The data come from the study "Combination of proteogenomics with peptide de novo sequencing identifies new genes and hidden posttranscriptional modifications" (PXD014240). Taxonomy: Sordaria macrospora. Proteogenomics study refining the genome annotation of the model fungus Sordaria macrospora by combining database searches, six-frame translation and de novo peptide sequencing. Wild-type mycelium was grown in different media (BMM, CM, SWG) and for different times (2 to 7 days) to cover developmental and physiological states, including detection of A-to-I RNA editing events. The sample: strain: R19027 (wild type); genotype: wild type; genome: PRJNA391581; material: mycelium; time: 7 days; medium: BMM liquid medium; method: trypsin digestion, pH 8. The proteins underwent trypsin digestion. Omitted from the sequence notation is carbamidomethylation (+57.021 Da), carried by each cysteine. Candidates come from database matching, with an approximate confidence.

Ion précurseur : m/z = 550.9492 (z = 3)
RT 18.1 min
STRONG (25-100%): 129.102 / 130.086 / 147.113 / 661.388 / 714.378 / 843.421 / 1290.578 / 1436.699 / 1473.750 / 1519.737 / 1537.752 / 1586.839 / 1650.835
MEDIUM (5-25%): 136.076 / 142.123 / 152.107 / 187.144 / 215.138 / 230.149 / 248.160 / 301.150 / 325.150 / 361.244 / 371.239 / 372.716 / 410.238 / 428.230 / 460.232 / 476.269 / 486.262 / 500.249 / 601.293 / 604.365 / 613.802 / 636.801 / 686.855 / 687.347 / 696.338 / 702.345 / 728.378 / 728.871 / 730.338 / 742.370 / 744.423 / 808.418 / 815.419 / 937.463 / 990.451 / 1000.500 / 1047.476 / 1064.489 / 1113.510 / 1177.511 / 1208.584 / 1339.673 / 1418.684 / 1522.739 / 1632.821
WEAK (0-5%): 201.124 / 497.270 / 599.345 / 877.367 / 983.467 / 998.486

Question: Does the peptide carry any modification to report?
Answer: Yes. The peptide carries the following: oxidation on M8.

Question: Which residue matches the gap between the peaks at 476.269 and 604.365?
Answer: gap=128.096; residue=lysine (K); residue mass=128.095

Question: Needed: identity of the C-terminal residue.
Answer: Lysine, written K.

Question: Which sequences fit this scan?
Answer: LTDRLDEM(+15.99)GKDLTK (99%)

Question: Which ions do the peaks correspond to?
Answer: {"1537.75": "y13", "1473.75": "y13-CH4SO", "1650.84": "precursor", "714.38": "b6", "129.10": "y1-H2O", "843.42": "b7", "147.11": "y1", "130.09": "y1-NH3", "1436.70": "y12", "661.39": "y6", "1519.74": "y13-H2O", "187.14": "a2", "361.24": "y3", "248.16": "y2", "476.27": "y4", "215.14": "b2", "808.42": "y7", "1047.48": "b9", "486.26": "b4", "815.42": "a7", "744.42": "y7-CH4SO", "990.45": "b8", "937.46": "y8", "702.35": "b12++", "230.15": "y2-H2O", "500.25": "int DRLD", "636.80": "b11-H2O++", "604.37": "y5", "301.15": "int GKD", "1418.68": "y12-H2O", "460.23": "y8-H2O++", "599.35": "b5"}

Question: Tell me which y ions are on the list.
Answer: y1, y2, y3, y4, y5, y6, y7, y8, y12 and y13.